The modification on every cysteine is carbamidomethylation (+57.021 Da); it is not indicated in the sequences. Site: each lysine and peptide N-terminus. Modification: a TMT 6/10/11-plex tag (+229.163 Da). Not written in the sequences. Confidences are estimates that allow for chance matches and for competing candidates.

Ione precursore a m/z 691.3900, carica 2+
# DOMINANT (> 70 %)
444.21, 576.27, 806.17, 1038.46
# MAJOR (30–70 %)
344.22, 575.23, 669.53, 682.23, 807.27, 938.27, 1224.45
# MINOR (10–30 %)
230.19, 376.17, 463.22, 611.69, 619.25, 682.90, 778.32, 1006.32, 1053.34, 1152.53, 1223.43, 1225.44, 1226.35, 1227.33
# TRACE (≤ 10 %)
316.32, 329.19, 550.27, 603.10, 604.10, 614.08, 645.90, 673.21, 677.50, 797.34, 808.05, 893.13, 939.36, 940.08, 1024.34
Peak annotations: y1 +K (376.17), y5 (778.32), y7 +PY (1038.46), b1 +N (344.22), b3 +PY (604.10), b5 +SD (806.17), b6 +S (893.13), b7 +I (1006.32), b4-H2O (673.21), y3 or a3 (576.27), precursor-H2O^2+ (682.23)
Ranked matches: {"NPYSDSIK": "highly likely, 95%"}
Matched intensity: 42% | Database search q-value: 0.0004 | Protein's organism: Mus musculus | Neutral mass: 1380.765 Da | Order not fixed by the main ion series: P2-Y3, S4-D5

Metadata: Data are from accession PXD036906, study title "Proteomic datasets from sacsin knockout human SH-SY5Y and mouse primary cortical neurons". Sample source (organism): Mus musculus. The proteins had been digested by trypsin. MS/MS fragmentation: CID. MS2 resolution: low (0.5 m/z tolerance).